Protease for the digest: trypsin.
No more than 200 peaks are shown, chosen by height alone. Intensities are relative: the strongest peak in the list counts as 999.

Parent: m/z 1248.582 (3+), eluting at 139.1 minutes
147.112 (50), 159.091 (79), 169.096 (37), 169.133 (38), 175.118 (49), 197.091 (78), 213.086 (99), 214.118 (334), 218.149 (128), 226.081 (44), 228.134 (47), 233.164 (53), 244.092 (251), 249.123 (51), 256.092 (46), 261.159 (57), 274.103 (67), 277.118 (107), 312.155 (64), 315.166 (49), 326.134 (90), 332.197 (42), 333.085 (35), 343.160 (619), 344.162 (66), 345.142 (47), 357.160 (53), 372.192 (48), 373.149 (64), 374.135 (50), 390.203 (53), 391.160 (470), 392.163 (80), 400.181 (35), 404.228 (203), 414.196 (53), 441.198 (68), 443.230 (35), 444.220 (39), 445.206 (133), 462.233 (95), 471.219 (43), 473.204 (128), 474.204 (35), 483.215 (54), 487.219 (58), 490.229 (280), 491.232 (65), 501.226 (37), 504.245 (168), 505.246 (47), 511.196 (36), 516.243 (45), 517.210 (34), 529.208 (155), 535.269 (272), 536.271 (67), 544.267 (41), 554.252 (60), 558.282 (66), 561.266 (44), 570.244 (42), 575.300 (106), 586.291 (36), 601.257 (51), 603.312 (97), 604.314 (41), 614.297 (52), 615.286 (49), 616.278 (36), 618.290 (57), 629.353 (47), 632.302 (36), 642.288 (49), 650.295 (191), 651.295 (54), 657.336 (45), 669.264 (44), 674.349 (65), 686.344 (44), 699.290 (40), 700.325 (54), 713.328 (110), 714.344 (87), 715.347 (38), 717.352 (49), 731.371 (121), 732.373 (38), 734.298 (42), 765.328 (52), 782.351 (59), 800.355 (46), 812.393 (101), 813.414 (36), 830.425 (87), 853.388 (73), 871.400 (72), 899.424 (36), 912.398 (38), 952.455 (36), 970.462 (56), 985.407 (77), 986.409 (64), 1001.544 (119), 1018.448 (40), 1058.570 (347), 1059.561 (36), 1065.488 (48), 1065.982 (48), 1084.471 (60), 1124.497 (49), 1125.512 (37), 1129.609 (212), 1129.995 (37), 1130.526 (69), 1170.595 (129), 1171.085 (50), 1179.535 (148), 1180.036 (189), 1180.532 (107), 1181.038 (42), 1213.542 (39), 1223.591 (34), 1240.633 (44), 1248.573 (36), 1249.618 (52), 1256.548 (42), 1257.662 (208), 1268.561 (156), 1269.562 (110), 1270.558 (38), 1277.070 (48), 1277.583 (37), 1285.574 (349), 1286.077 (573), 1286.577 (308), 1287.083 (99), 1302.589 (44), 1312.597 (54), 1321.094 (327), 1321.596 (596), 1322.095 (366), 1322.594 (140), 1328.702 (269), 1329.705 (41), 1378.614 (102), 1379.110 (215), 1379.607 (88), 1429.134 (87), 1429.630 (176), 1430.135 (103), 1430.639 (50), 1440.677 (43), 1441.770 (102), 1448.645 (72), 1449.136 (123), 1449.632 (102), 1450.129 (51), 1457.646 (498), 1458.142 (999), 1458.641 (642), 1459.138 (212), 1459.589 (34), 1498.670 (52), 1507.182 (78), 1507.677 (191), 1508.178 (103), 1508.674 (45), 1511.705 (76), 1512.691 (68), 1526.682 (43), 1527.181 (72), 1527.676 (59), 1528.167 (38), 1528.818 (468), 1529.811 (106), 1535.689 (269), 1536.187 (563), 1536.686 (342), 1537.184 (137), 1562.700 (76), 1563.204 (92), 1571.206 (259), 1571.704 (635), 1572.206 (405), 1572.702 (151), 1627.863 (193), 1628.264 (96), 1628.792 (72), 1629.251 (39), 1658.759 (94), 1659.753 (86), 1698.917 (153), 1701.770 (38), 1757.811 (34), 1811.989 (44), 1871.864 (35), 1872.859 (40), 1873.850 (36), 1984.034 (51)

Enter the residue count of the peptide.
Its length is 34 residues.

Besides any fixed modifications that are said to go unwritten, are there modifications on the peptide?
No, none to report.

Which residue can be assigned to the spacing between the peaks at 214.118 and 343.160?
They sit 129.042 apart, and that matches glutamate (E) (residue mass 129.043).

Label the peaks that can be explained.
147.112 y1 +K | 218.149 y2 +A | 404.228 y3 +W | 535.269 y4 +M | 650.295 y5 +D | 765.328 y6 +D | 985.407 y8 +GY | 1084.471 y9 +V | 1268.561 y11 +PS | 1658.759 y14 +FSR | 1871.864 y16 +NV | 1065.488 y18 2+ +EE | 1129.995 y19 2+ +E | 1179.535 y20 2+ +V | 1285.574 y22 2+ +PD | 1321.094 y23 2+ +A | 1378.614 y24 2+ +D | 1429.134 y25 2+ +T | 1457.646 y26 2+ +G | 1507.182 y27 2+ +V | 1535.689 y28 2+ +G | 1571.206 y29 2+ +A | 214.118 b2 +VN | 343.160 b3 +E | 490.229 b4 +F | 603.312 b5 +I | 674.349 b6 +A | 731.371 b7 +G | 1277.070 y22-NH3 2+ | 1448.645 y26-H2O 2+ | 1498.670 y27-NH3 2+ | 1526.682 y28-H2O 2+ | 1562.700 y29-NH3 2+ | 197.091 b2-NH3 | 326.134 b3-NH3 | 473.204 b4-NH3 | 586.291 b5-NH3 | 714.344 b7-NH3 | 813.414 b8-NH3 | 315.166 a3 | 462.233 a4 | 1248.573 precursor 3+ | 169.096 internal-AP | 213.086 internal-PD | 226.081 internal-NE-H2O | 228.134 internal-AGV | 233.164 internal-FI-CO | 244.092 internal-NE | 249.123 internal-EF-CO | 256.092 internal-GTD-H2O | 261.159 internal-FI | 274.103 internal-GTD | 277.118 internal-EF | 312.155 internal-PDV | 332.197 internal-FIA | 345.142 internal-GTDA | 372.192 internal-EFI-H2O | 373.149 internal-NEF-H2O | 390.203 internal-EFI | 391.160 internal-NEF | 441.198 internal-PDVE | 504.245 internal-NEFI | 570.244 internal-PDVEE | 159.091 imm W | 344.162 b3 isotope | 392.163 internal-NEF isotope | 474.204 b4-NH3 isotope | 491.232 b4 isotope | 505.246 internal-NEFI isotope | 536.271 y4 isotope | 604.314 b5 isotope | 651.295 y5 isotope | 715.347 b7-NH3 isotope | 732.373 b7 isotope | 986.409 y8 isotope | 1065.982 y18 2+ isotope | 1180.036 y20 2+ isotope | 1180.532 y20 2+ 2nd isotope | 1181.038 y20 2+ 3rd isotope | 1269.562 y11 isotope | 1270.558 y11 2nd isotope | 1286.077 y22 2+ isotope | 1286.577 y22 2+ 2nd isotope | 1287.083 y22 2+ 3rd isotope | 1321.596 y23 2+ isotope | 1322.095 y23 2+ 2nd isotope | 1322.594 y23 2+ 3rd isotope | 1379.110 y24 2+ isotope | 1379.607 y24 2+ 2nd isotope | 1429.630 y25 2+ isotope | 1430.135 y25 2+ 2nd isotope | 1430.639 y25 2+ 3rd isotope | 1449.136 y26-H2O 2+ isotope | 1449.632 y26-H2O 2+ 2nd isotope | 1450.129 y26-H2O 2+ 3rd isotope | 1458.142 y26 2+ isotope | 1458.641 y26 2+ 2nd isotope | 1459.138 y26 2+ 3rd isotope | 1507.677 y27 2+ isotope | 1508.178 y27 2+ 2nd isotope | 1508.674 y27 2+ 3rd isotope | 1527.181 y28-H2O 2+ isotope | 1527.676 y28-H2O 2+ 2nd isotope | 1528.167 y28-H2O 2+ 3rd isotope | 1536.187 y28 2+ isotope | 1536.686 y28 2+ 2nd isotope | 1537.184 y28 2+ 3rd isotope | 1563.204 y29-NH3 2+ isotope | 1571.704 y29 2+ isotope | 1572.206 y29 2+ 2nd isotope | 1572.702 y29 2+ 3rd isotope | 1659.753 y14 isotope | 1872.859 y16 isotope | 1873.850 y16 2nd isotope

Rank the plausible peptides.
VNEFIAGVGTDAPDVEEENVFSRPSVGYDDMWAK 99%